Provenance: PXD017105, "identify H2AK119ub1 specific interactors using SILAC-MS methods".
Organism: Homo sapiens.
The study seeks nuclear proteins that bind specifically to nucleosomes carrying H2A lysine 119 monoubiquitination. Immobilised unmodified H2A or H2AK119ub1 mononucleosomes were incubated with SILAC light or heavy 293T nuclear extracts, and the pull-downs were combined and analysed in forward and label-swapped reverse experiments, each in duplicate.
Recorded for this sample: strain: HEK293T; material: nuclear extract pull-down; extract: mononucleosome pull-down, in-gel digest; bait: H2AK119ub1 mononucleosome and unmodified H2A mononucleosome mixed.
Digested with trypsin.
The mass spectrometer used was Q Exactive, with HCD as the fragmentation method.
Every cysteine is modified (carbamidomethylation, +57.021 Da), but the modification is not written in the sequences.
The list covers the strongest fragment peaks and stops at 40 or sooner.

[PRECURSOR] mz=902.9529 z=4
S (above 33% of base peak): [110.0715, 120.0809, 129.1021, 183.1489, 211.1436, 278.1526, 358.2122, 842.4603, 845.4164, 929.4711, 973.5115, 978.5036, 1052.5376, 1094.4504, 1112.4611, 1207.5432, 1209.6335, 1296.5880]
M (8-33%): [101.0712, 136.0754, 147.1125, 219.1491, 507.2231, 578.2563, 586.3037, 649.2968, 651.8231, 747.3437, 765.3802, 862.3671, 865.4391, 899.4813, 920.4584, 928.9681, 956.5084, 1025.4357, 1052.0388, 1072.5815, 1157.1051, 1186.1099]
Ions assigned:
147.11 y1
278.15 y2
507.22 y5
578.26 y6
649.30 y7
845.42 y9
973.51 y10
1072.58 y11
1209.63 y12
928.97 y17(2+)
978.50 y18(2+)
1052.04 y19(2+)
1157.11 y21(2+)
747.34 b6
862.37 b7
1025.44 b8
1112.46 b9
1296.59 b11
129.10 y1-18
920.46 y17-17(2+)
1094.45 b9-18
1207.54 b10-18
183.15 int PL-28
211.14 int PL
358.21 int PLF
101.07 Imm-Q
110.07 Imm-H
120.08 Imm-F
136.08 Imm-Y
929.47 y17(2+) iso1
1052.54 y19(2+) iso1
Potential peptides: {"SDLFFHDYSIAPLFVQENYIHVKPVAAGGDMK": "confident, 99%"}
Monoisotopic mass: 3607.7810 Da | Precursor mass error: +0.4 ppm | Intensity explained: 83% | Bonds covered: 17 of 31 | Protein's organism: Homo sapiens | Residues whose order the peaks leave open: S1-H6, I10-A11, P12-L13, Q16-I20, P24-V25, G28-D30